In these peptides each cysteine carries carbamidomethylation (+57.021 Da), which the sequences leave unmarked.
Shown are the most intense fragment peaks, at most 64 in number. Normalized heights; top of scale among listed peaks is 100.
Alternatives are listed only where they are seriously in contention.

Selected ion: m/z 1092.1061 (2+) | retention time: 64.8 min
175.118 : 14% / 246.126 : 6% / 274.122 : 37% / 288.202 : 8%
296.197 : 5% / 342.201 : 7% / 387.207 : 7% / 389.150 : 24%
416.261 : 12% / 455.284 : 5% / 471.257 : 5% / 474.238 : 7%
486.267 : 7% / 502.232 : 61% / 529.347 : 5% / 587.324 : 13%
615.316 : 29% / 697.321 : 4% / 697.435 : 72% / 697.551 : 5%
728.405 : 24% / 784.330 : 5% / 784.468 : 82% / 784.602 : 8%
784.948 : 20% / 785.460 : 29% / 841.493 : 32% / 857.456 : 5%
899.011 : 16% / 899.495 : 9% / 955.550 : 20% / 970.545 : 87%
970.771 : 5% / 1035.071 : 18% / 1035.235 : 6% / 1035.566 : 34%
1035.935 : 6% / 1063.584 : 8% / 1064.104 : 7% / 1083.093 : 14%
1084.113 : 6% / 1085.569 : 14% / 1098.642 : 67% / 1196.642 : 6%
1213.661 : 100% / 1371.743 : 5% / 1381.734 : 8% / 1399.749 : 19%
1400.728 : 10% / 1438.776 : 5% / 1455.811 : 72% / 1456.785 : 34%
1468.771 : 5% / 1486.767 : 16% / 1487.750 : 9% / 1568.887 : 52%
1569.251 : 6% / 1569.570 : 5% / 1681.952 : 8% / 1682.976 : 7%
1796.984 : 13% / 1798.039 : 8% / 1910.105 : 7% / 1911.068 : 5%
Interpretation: ICLDILK(+114.04)DKWSPALQIR (0.99)
Modified residues: a diglycine remnant of ubiquitin on K7
Elemental formula: C98H163N27O27S
Monoisotopic mass: 2182.1932 Da
Precursor error: +2.0 ppm
Bond coverage: 15 of 16
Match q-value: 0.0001
From protein: Ubiquitin-conjugating enzyme E2 N (Ube2n, P61089)
Location: 86-102
Species: Mus musculus
Precursor neutral mass: 2182.198 Da
Residues the ladder does not order: P12-A13
Ions assigned: 175.118 -> y1, 246.126 -> a2, 274.122 -> b2, 288.202 -> y2, 342.201 -> int LDI, 387.207 -> b3, 389.150 -> int CLD, 416.261 -> y3, 455.284 -> int LDIL, 471.257 -> int LK(+114.04)D, 474.238 -> a4, 486.267 -> int K(+114.04)DK, 502.232 -> b4, 529.347 -> y4, 587.324 -> a5, 615.316 -> b5, 697.435 -> y6, 728.405 -> b6, 784.468 -> y7, 784.948 -> y12^2, 841.493 -> y13^2, 899.011 -> y14^2, 955.550 -> y15^2, 970.545 -> b7, 1035.566 -> y16^2, 1083.093 -> p-18^2, 1085.569 -> b8, 1098.642 -> y9, 1196.642 -> b9-17, 1213.661 -> b9, 1371.743 -> a10, 1381.734 -> b10-18, 1399.749 -> b10, 1438.776 -> y11-17, 1455.811 -> y11, 1468.771 -> b11-18, 1486.767 -> b11, 1568.887 -> y12, 1681.952 -> y13, 1796.984 -> y14, 1910.105 -> y15

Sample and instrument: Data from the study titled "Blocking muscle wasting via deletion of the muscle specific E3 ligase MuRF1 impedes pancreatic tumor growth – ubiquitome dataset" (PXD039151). Organism: Mus musculus. Conditions of this sample: material: tibialis anterior muscle (pooled); extract: diGly (K-ε-GG) ubiquitin remnant peptide enrichment. Protease used: trypsin. Instrument used: Orbitrap Fusion Lumos. Fragmentation used: HCD.